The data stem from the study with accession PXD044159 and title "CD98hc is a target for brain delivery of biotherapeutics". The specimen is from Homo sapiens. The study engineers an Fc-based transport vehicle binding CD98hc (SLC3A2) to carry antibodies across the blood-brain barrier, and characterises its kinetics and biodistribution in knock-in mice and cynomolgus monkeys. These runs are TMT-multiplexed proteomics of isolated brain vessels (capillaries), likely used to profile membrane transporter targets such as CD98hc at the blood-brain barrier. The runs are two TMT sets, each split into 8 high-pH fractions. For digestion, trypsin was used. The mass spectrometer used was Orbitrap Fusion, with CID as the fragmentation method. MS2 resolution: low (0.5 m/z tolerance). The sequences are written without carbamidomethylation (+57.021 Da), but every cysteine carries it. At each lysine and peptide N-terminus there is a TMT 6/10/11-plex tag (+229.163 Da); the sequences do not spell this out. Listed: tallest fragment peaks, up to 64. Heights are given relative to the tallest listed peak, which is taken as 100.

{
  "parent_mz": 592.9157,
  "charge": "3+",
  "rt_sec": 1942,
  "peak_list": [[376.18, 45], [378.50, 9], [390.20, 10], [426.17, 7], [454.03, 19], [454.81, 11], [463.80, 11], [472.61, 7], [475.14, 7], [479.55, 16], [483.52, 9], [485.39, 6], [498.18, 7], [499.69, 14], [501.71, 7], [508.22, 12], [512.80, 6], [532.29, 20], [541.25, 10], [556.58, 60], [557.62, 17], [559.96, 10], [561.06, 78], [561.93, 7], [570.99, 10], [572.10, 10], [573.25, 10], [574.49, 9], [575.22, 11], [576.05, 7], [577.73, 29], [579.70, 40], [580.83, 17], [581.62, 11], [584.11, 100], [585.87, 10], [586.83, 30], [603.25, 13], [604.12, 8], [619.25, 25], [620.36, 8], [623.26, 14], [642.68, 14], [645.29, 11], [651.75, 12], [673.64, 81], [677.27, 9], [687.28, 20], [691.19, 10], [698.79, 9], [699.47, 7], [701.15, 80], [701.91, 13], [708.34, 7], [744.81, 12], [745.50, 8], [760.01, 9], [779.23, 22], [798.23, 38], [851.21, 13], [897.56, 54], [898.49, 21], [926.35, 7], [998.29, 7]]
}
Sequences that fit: {"GCDECFCSGVSNR": 0.99}
PTMs: only the fixed ones
Formula: C66[13C]4H110N21[15N]O26S3
Explained intensity: 31%
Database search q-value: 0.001
Source protein: Laminin subunit alpha-2 (LAMA2, P24043)
Residues: 514-526
Organism: Homo sapiens
Peak assignments: 701.15 is b10++ | 376.18 is y3 | 579.70 is b7++ | 586.83 is precursor-H2O+++ | 619.25 is y6 | 779.23 is y7 | 532.29 is y5 | 623.26 is b8++ | 499.69 is b6++ | 851.21 is b5 | 744.81 is b11++ | 651.75 is b9++ | 463.80 is y8++ | 390.20 is y7++ | 691.19 is b4 | 620.36 is y6 13C | 475.14 is y4 | 998.29 is b6 | 926.35 is y8